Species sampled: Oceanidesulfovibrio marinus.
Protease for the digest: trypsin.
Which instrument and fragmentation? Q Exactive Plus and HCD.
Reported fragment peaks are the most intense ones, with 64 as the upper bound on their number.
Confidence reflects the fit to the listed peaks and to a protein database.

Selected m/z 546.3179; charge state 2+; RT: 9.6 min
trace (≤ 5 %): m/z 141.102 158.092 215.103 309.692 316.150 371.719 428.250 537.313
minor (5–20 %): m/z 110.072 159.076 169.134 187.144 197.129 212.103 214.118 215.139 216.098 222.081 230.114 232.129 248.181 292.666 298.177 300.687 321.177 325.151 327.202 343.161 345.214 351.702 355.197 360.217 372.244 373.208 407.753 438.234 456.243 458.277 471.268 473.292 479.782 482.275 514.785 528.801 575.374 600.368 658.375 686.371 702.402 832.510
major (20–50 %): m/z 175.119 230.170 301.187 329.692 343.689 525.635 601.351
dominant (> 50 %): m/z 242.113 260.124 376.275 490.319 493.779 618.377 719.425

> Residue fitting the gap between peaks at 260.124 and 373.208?
The difference is 113.084, which corresponds to leucine or isoleucine (L/I), residue mass 113.084.

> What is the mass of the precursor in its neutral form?
Result 1090.621 Da; calc: (m/z − 1.00728) × 2.

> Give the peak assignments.
376.275 y1 +K[TMT6plex], 490.319 y2 +N, 618.377 y3 +Q, 719.425 y4 +T, 360.217 y4 2+, 832.510 y5 +L, 159.076 b2 +TG, 260.124 b3 +T, 373.208 b4 +L, 473.292 y2-NH3, 600.368 y3-H2O, 601.351 y3-NH3, 702.402 y4-NH3, 351.702 y4-NH3 2+, 407.753 y5-H2O 2+, 458.277 y6-H2O 2+, 242.113 b3-H2O, 355.197 b4-H2O, 456.243 b5-H2O, 232.129 a3, 345.214 a4, 537.313 parent-H2O 2+, 187.144 TL-CO internal, 197.129 TL-H2O internal, 212.103 TQ-H2O internal, 215.139 TL internal, 230.114 TQ internal, 230.170 cleaved tag

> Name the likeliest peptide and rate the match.
TGTLTQNK[TMT6plex]
Match probability: 0.99

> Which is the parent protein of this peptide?
Plasma-membrane proton-efflux P-type ATPase (E8L03_08600, A0ABX6NEG7), residues 317 to 324; it is shared, with other genes numbering 1.

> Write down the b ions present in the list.
b2, b3 and b4.

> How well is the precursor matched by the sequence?
Referenced to the computed m/z of 546.3165, the error is +2.5 ppm.